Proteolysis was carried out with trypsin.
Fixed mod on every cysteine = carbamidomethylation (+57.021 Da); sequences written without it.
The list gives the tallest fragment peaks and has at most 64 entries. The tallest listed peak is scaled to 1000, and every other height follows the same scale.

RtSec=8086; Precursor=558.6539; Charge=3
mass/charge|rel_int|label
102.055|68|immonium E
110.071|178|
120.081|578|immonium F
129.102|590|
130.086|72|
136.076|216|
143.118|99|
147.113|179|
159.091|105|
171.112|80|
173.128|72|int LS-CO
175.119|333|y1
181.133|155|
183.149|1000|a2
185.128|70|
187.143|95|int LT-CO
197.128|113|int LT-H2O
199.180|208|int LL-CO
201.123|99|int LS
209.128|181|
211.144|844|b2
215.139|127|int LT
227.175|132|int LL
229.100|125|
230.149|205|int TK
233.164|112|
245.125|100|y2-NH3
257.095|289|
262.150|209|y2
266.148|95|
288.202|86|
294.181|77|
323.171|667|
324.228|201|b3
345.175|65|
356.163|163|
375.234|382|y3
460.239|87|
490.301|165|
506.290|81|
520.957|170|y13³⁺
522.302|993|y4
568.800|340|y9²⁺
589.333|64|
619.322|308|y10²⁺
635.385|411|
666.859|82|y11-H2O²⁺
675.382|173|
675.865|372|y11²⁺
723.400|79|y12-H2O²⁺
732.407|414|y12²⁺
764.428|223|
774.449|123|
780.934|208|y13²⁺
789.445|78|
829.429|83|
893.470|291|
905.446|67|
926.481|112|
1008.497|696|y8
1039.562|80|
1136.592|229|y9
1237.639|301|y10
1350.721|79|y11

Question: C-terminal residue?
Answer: Arginine (R).

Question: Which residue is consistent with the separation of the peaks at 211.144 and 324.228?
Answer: Observed difference: 113.084. Matching residue: leucine or isoleucine (L/I). Residue mass: 113.084.

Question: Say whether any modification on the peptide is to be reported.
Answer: No, none.

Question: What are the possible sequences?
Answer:
1) IPLLTKEEEVFLSR 99%